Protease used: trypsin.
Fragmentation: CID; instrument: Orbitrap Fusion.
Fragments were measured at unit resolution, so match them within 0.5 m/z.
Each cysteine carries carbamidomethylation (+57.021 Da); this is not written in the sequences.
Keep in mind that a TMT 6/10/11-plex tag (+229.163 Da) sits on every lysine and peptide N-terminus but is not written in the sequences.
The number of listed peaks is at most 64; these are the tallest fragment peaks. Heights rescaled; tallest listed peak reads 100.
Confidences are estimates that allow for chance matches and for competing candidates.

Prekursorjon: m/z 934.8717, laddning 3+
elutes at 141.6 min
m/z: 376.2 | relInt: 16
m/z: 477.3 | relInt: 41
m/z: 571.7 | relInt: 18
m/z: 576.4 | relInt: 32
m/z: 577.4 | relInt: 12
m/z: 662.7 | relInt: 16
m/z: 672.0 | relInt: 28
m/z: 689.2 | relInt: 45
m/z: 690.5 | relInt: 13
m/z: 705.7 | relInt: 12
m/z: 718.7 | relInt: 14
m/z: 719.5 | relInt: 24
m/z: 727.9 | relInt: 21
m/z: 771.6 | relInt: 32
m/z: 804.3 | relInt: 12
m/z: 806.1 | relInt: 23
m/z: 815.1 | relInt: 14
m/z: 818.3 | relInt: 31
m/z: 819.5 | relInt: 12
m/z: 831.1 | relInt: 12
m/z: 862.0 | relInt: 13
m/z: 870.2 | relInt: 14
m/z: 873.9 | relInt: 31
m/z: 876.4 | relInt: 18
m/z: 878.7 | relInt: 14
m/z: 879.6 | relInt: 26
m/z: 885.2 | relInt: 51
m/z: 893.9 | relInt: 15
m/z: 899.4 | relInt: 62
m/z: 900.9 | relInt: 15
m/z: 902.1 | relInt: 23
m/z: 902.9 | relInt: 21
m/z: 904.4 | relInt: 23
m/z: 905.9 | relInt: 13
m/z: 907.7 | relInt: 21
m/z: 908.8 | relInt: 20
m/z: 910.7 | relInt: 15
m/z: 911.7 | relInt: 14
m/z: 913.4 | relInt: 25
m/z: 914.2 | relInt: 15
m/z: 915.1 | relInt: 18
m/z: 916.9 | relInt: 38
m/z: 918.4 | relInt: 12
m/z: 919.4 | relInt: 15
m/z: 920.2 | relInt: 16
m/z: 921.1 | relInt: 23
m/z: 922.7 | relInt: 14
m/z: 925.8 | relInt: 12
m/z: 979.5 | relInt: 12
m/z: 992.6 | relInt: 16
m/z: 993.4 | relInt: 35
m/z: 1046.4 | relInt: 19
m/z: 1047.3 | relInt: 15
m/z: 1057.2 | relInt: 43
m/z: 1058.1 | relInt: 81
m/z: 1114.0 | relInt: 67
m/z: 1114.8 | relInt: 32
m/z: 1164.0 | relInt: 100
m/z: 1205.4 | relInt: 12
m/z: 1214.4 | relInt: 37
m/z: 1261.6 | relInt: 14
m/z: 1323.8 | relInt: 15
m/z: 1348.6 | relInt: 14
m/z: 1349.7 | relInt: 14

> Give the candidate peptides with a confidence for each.
EKQAPELSLSSQDLELVTK (99%)

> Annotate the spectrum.
b17++ = 1164.0; b16++ = 1114.0; y4 = 689.2; b15++ = 1057.2; y2 = 477.3; b18++ = 1214.4; b14++ = 993.4; b10++ = 771.6; y3 = 576.4; y5 = 818.3; y6-H2O = 913.4; b9++ = 727.9; y7 = 1046.4; y1 = 376.2; b8-H2O = 1323.8; y6-H2O iso1 = 914.2; y7 iso1 = 1047.3; b11++ = 815.1; y9 = 1261.6; y10 = 1348.6; y10 iso1 = 1349.7; y3 iso1 = 577.4

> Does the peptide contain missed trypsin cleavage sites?
1, on the C-terminal side of K2.

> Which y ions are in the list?
y1, y2, y3, y4, y5, y7, y9 and y10.